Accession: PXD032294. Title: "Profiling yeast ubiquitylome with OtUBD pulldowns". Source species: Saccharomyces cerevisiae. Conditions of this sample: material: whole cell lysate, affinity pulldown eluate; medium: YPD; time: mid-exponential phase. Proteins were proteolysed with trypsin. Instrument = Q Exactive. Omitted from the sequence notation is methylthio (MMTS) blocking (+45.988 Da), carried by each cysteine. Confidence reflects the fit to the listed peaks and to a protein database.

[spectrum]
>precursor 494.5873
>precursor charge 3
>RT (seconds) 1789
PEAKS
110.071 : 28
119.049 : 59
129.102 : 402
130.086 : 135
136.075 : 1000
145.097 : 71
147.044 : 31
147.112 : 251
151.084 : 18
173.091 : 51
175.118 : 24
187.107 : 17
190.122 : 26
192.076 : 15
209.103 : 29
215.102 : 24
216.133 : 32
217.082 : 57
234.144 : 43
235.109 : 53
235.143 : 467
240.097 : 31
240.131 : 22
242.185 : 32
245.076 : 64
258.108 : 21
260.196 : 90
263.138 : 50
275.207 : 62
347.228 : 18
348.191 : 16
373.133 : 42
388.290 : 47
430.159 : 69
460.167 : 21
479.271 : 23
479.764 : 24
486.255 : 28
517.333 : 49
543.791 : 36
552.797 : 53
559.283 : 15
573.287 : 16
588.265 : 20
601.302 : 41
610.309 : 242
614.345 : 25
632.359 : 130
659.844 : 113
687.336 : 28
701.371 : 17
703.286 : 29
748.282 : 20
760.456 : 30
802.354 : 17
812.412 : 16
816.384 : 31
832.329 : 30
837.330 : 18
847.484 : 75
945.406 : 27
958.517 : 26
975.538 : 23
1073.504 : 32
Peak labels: 129.10 is y1-H2O, 130.09 is y1-NH3, 136.08 is immonium Y, 147.11 is y1, 187.11 is internal VD-CO, 215.10 is internal VD, 216.13 is internal SK, 217.08 is internal DE-CO, 235.14 is a2, 240.10 is internal EQ-H2O, 242.19 is internal LK, 245.08 is internal DE, 258.11 is internal EQ, 263.14 is b2, 275.21 is y2, 373.13 is internal DEQ, 388.29 is y3, 460.17 is internal DEQS, 479.27 is y8-H2O²⁺, 479.76 is y8-NH3²⁺, 486.26 is internal KN(deam)EL, 517.33 is y4, 543.79 is y9-H2O²⁺, 552.80 is y9²⁺, 601.30 is y10-H2O²⁺, 610.31 is y10²⁺, 614.35 is y5-H2O, 632.36 is y5, 659.84 is y11²⁺, 760.46 is y6, 847.48 is y7, 958.52 is y8-NH3, 975.54 is y8
Best match: YVDEQSKN(deam)ELKK
Chance of being right: 0.99
Modifications: deamidation on N8
Formula: C64H104N16O24
Calculated mass: 1480.7409 Da
Share of listed intensity explained: 79%
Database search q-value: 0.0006
Observed mass: 1480.740 Da
Residues whose order the peaks leave open: none